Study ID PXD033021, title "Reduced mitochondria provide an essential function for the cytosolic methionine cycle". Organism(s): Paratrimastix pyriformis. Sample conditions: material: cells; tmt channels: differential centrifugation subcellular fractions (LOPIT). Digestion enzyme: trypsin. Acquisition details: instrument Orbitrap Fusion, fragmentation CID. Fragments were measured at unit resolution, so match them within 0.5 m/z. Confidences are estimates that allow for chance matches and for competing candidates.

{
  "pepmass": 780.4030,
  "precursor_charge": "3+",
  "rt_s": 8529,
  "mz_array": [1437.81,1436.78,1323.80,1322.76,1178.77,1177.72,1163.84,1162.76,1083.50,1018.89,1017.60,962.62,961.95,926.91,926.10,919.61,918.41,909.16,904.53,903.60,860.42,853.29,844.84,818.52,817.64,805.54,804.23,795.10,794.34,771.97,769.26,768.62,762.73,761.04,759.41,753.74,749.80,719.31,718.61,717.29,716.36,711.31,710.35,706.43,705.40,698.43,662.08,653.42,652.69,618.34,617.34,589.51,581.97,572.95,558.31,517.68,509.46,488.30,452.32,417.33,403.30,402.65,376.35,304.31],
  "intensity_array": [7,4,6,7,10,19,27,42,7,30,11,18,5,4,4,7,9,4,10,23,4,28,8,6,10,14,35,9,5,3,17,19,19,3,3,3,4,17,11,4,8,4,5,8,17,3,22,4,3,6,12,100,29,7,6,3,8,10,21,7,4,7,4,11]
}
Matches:
- (+229.16)-DGGVFVVNC(+57.02)PFTTVEALER (0.99)
Modifications: a TMT 6/10/11-plex tag on the N-terminus and carbamidomethylation on C9
Chemical formula: C101[13C]4H164N25[15N]O32S
Calculated monoisotopic mass: 2338.1830 Da
Explained intensity: 70%
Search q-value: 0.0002
Organism: Paratrimastix pyriformis
Neutral mass: 2338.187 Da
Peak labels: 304.31 (y2) | 417.33 (y3) | 452.32 (b7++) | 488.30 (y4) | 558.31 (b4) | 572.95 (y10-H2O++) | 581.97 (y10++) | 589.51 (b9++) | 617.34 (y5) | 618.34 (y5 iso1) | 662.08 (y11++) | 698.43 (y6-H2O) | 705.40 (b5) | 706.43 (b5 iso1) | 716.36 (y6) | 717.29 (y6 iso1) | 719.31 (y12++) | 768.62 (y13++) | 817.64 (y7) | 818.52 (y7 iso1) | 853.29 (b14-H2O++) | 903.60 (b7) | 904.53 (b7 iso1) | 918.41 (y8) | 1017.60 (b8) | 1018.89 (b17++) | 1162.76 (y10) | 1163.84 (y10 iso1) | 1177.72 (b9) | 1178.77 (b9 iso1) | 1322.76 (y11) | 1323.80 (y11 iso1) | 1436.78 (y12)